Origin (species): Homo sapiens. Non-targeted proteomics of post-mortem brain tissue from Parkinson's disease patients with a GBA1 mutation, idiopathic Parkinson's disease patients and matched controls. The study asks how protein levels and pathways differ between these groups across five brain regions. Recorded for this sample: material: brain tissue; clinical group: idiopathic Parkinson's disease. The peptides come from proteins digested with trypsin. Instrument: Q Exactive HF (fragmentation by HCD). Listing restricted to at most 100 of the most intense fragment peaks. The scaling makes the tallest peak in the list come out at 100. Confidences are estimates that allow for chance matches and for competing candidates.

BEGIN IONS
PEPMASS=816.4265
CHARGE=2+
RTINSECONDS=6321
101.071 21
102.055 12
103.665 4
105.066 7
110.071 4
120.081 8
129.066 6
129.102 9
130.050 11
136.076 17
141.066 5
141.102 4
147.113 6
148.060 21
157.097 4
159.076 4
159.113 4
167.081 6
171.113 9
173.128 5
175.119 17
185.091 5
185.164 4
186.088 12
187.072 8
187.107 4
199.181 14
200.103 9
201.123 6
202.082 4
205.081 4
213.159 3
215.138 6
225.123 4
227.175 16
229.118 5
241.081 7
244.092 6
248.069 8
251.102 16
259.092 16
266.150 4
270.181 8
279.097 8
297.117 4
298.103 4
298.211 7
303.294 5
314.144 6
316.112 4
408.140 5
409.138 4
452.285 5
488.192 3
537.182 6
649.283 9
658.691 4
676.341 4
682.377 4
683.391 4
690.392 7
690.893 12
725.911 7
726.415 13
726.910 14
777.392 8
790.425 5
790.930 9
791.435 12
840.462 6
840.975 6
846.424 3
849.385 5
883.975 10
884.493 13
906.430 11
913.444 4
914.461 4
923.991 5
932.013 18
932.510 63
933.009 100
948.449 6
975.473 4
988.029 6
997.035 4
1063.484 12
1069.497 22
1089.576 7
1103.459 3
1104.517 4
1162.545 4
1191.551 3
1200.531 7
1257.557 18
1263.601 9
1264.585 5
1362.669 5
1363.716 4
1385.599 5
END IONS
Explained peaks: b2 171.113 | y1 175.119 | b3 270.181 | b5-H2O 452.285 | y9 948.449 | y10 1063.484 | y11 1162.545 | y12 1263.601 | y13 1362.669
Possible identities:
* VAVVTVDGC[Carbamidomethyl]DTGVALR | probable
Protein's organism: Homo sapiens; Observed mass: 1630.838 Da